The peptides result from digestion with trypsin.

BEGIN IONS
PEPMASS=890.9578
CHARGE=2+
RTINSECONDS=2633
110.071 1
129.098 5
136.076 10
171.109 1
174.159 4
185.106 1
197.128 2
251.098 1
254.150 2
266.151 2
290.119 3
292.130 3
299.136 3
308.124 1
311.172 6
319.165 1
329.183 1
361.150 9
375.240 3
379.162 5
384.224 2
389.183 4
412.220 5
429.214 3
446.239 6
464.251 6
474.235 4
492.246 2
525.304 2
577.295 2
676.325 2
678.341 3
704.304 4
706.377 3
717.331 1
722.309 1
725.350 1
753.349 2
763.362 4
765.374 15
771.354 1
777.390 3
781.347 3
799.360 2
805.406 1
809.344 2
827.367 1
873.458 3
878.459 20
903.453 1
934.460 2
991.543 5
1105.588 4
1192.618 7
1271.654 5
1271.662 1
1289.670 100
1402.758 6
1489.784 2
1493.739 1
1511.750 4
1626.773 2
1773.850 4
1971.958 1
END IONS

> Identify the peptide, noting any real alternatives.
AGYSLPSNIISTSDVTR
Posterior probability: 99%
Competing matches: none in contention

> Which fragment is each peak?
{"375.240": "y3", "577.295": "y5", "678.341": "y6", "765.374": "y7", "878.459": "y8", "991.543": "y9", "1105.588": "y10", "1192.618": "y11", "1289.670": "y12", "1402.758": "y13", "1489.784": "y14", "292.130": "b3", "379.162": "b4", "492.246": "b5", "676.325": "b7", "903.453": "b9", "1271.662": "y12-18", "361.150": "b4-18", "474.235": "b5-18", "464.251": "a5", "299.136": "internal PSN", "308.124": "internal GYS", "412.220": "internal LPSN", "525.304": "internal PSNII", "136.076": "immonium Y"}